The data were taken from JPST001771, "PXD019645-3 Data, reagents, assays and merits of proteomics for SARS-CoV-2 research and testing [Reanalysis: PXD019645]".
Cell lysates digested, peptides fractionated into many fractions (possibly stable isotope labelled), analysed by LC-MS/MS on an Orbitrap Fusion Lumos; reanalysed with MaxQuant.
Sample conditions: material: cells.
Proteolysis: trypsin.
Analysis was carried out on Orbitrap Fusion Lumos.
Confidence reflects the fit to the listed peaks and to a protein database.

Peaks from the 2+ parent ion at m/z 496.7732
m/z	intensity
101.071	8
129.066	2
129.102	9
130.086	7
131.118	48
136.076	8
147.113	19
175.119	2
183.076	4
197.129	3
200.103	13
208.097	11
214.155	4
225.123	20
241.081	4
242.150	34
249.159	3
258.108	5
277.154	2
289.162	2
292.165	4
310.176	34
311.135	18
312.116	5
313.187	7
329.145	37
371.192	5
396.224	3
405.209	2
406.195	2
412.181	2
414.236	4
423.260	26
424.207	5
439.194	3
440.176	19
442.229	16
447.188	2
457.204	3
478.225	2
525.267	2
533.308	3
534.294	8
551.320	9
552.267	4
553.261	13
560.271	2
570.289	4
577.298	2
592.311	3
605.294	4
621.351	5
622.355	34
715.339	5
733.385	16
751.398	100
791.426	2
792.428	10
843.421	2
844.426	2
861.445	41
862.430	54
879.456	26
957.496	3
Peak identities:
147.113 → y(1) +K
310.176 → y(2) +Y
423.260 → y(3) +L
551.320 → y(4) +Q
622.355 → y(5) +A
751.398 → y(6) +E
879.456 → y(7) +Q
242.150 → b(2) +LQ
371.192 → b(3) +E
442.229 → b(4) +A
570.289 → b(5) +Q
129.102 → y(1)-H2O
130.086 → y(1)-NH3
292.165 → y(2)-H2O
533.308 → y(4)-H2O
534.294 → y(4)-NH3
733.385 → y(6)-H2O
861.445 → y(7)-H2O
862.430 → y(7)-NH3
225.123 → b(2)-NH3
553.261 → b(5)-NH3
214.155 → a(2)
414.236 → a(4)
200.103 → int(AQ)
249.159 → int(LY-CO)
258.108 → int(QE)
277.154 → int(LY)
311.135 → int(QEA-H2O)
313.187 → int(AQL)
329.145 → int(QEA)
457.204 → int(QEAQ)
101.071 → imm(Q)
136.076 → imm(Y)
Best candidate: LQEAQLYK, probability 99%
Elemental formula: C45H73N11O14
Monoisotopic mass: 991.5338 Da
Precursor mass error: -2.0 ppm
Intensity explained: 78%
Cleavages seen: 7 of 7
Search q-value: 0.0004
Neutral mass: 991.532 Da
Order not shown by the fragments: none